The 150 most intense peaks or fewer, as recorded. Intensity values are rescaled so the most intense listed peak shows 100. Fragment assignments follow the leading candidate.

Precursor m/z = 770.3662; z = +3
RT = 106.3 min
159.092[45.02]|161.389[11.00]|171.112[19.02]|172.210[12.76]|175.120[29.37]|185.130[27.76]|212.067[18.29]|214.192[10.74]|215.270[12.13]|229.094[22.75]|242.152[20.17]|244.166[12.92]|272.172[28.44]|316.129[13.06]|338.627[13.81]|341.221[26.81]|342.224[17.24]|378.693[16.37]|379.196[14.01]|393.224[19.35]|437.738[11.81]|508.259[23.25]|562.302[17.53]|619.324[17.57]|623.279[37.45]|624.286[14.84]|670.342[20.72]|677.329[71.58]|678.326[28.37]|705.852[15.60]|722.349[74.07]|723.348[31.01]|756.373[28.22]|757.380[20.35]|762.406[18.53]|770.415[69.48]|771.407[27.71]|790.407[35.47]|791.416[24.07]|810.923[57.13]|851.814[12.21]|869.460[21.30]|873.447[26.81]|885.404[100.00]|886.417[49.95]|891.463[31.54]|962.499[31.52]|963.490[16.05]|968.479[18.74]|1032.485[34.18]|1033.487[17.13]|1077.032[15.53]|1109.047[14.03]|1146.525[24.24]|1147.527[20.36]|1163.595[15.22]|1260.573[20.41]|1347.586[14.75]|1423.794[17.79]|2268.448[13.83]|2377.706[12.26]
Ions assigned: y1 at 175.120, NN internal at 229.094, SNN internal at 316.129, y3 at 393.224, y4 at 508.259, b4 at 562.302, y5 at 623.279, y5 isotope at 624.286, b5 at 677.329, b5 isotope at 678.326, y6 at 722.349, y6 isotope at 723.348, b6 at 790.407, b6 isotope at 791.416, b7-H2O at 873.447, y7 at 885.404, b7 at 891.463, b8 at 962.499, y8 at 1032.485, y8 isotope at 1033.487, y9 at 1146.525, y9 isotope at 1147.527, y10 at 1260.573, y11 at 1347.586
Assignment: REYLDLTASNNFYVDDFAR
How sure: 0.99
Also possible: n/a
PTMs: none
Formula: C103H149N27O34
Monoisotopic mass: 2308.0760 Da
Protein match: UDP-glucose:glycoprotein glucosyltransferase 1 (Uggt1, Q6P5E4)
Position in protein: 704-722
Organism: Mus musculus
Order not fixed by the main ion series: R1-L4, F17-A18

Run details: Source species: Mus musculus. Proteins were subjected to digestion with trypsin. Instrument: Orbitrap Exploris 480, HCD.